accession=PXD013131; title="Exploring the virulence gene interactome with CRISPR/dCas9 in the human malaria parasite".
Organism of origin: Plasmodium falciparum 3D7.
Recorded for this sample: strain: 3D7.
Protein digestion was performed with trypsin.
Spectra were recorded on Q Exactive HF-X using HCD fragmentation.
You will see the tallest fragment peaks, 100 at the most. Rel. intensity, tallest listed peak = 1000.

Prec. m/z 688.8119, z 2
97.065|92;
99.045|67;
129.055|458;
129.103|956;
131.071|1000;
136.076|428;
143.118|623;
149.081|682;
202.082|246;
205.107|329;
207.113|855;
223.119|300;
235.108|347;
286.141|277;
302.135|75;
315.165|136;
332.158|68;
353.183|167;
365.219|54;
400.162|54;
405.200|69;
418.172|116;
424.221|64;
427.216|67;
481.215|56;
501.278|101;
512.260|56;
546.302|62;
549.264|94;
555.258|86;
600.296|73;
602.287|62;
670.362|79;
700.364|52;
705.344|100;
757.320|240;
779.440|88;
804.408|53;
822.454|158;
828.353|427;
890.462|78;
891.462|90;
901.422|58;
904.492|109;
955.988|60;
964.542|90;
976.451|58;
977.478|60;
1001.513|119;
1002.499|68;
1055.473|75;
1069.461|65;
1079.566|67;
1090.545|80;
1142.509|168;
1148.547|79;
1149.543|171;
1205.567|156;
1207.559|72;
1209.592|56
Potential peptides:
1. SFSNIASDMYNK 99%
Modifications: none
Elemental formula: C59H89N15O21S
Matched intensity: 37%
Bonds covered: 6 of 11
Protein: Uncharacterized protein (PF3D7_0108300, Q8I259)
Residues: 518-529
Annotated peaks: y(3) = 424.221 | y(4) = 555.258 | y(6) = 757.320 | y(7) = 828.353 | y(9) = 1055.473 | y(10) = 1142.509 | b(2) = 235.108 | b(5) = 549.264 | y(1)-H2O = 129.103 | b(4)-H2O = 418.172 | b(6)-H2O = 602.287 | a(2) = 207.113 | SNI internal = 315.165 | immonium Y = 136.076